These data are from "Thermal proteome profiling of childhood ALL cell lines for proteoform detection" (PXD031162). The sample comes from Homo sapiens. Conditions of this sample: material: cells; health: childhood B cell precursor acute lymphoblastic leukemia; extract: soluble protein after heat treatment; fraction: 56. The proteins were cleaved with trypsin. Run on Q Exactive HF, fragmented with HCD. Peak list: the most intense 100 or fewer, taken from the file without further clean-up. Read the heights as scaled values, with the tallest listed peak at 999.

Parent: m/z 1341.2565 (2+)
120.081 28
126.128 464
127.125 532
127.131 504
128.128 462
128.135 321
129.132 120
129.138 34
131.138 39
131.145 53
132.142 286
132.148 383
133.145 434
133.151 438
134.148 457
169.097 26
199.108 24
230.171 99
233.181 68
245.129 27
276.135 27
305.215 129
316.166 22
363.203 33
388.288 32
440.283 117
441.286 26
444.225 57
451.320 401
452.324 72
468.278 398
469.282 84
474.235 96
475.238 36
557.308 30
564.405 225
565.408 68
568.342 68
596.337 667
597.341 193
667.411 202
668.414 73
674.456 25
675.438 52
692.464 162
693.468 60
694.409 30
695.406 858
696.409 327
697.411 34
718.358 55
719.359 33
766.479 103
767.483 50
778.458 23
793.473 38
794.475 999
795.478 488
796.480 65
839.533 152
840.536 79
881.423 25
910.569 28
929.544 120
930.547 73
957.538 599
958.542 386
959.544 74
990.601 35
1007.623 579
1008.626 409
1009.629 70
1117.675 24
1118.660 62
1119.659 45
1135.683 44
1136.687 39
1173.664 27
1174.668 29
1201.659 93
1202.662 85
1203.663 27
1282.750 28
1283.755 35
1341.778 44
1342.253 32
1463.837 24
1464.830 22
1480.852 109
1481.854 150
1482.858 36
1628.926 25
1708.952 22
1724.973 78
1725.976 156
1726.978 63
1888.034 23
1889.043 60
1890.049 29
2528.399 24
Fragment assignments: 120.081 (imm. F) | 126.128 (tag reporter) | 127.125 (tag reporter) | 127.131 (tag reporter) | 128.128 (tag reporter) | 128.135 (tag reporter) | 129.132 (tag reporter) | 129.138 (tag reporter) | 131.138 (tag reporter) | 131.145 (tag reporter) | 132.142 (tag reporter) | 132.148 (tag reporter) | 133.145 (tag reporter) | 133.151 (tag reporter) | 134.148 (tag reporter) | 169.097 (internal PA) | 199.108 (internal PT) | 245.129 (internal PF) | 276.135 (internal FQ) | 305.215 (cleaved tag) | 316.166 (internal PAF) | 440.283 (a1) | 441.286 (a1 isotope) | 444.225 (internal FQPA) | 451.320 (y1) | 452.324 (y1 isotope) | 468.278 (b1) | 469.282 (b1 isotope) | 474.235 (internal PTFQ) | 475.238 (internal PTFQ isotope) | 557.308 (internal PAFQL) | 564.405 (y2) | 565.408 (y2 isotope) | 568.342 (a2) | 596.337 (b2) | 597.341 (b2 isotope) | 667.411 (a3) | 668.414 (a3 isotope) | 674.456 (y3-H2O) | 675.438 (y3-NH3) | 692.464 (y3) | 693.468 (y3 isotope) | 695.406 (b3) | 696.409 (b3 isotope) | 697.411 (b3 2nd isotope) | 718.358 (internal PFPTFQ) | 719.359 (internal PFPTFQ isotope) | 766.479 (a4) | 767.483 (a4 isotope) | 794.475 (b4) | 795.478 (b4 isotope) | 796.480 (b4 2nd isotope) | 839.533 (y4) | 840.536 (y4 isotope) | 910.569 (y5) | 929.544 (a5) | 930.547 (a5 isotope) | 957.538 (b5) | 958.542 (b5 isotope) | 959.544 (b5 2nd isotope) | 990.601 (y6-NH3) | 1007.623 (y6) | 1008.626 (y6 isotope) | 1009.629 (y6 2nd isotope) | 1118.660 (y7-NH3) | 1119.659 (y7-NH3 isotope) | 1135.683 (y7) | 1136.687 (y7 isotope) | 1173.664 (a7) | 1174.668 (a7 isotope) | 1201.659 (b7) | 1202.662 (b7 isotope) | 1203.663 (b7 2nd isotope) | 1282.750 (y8) | 1283.755 (y8 isotope) | 1463.837 (y10-NH3) | 1464.830 (y10-NH3 isotope) | 1480.852 (y10) | 1481.854 (y10 isotope) | 1482.858 (y10 2nd isotope) | 1724.973 (y12) | 1725.976 (y12 isotope) | 1726.978 (y12 2nd isotope) | 1888.034 (y13)
Best match: [TMTpro]-YQVVYPFPTFQPAFQLK[TMTpro] 0.99
PTMs: a TMTpro tag on the N-terminus and a TMTpro tag on K17
Theoretical neutral mass: 2680.4914 Da
Share of listed intensity explained: 96%
Backbone bonds with an ion: 14 of 16
Protein match: DDB1- and CUL4-associated factor 15 (DCAF15, Q66K64)
Location: 222-238
Taxon: Homo sapiens
Residues whose order the peaks leave open: P6-F7, P8-T9